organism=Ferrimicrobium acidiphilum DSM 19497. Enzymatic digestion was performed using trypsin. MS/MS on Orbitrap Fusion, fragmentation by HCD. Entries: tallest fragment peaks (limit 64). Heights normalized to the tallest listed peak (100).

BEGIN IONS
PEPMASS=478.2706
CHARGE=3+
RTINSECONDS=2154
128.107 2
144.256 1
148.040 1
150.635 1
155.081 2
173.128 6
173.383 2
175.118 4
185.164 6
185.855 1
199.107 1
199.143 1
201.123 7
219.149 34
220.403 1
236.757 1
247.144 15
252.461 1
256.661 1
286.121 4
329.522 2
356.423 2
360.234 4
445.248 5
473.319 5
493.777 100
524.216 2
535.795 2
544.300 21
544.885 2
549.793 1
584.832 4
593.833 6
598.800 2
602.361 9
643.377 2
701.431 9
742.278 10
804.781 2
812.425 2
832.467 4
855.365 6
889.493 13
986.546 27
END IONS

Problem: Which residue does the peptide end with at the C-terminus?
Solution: That is arginine (R).

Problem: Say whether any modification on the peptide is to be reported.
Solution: None to report.

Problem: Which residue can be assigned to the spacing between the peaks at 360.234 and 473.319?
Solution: The match is leucine or isoleucine (L/I): gap 113.085, residue mass 113.084.

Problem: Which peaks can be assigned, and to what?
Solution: 175.118 -> y1+ +R, 360.234 -> y3+ +GK, 473.319 -> y4+ +L, 602.361 -> y5+ +E, 701.431 -> y6+ +V, 832.467 -> y7+ +M, 889.493 -> y8+ +G, 445.248 -> y8++, 986.546 -> y9+ +P, 493.777 -> y9++, 544.300 -> y10++ +T, 593.833 -> y11++ +V, 643.377 -> y12++ +V, 247.144 -> b2+ +FV, 584.832 -> y11-H2O++, 219.149 -> a2+, 155.081 -> int(PG), 173.128 -> int(VT-CO), 199.107 -> int(TP), 199.143 -> int(VV), 201.123 -> int(VT), 286.121 -> int(PGM)

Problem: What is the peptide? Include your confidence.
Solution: FVVTPGMVELGKR - 0.99

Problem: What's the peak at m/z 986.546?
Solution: m/z: 986.546 | Ion: y9+ | Description: the last 9 residues (PGMVELGKR), charge 1+

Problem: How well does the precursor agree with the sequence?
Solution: The calculated m/z is 478.2709, so the error is -0.6 ppm.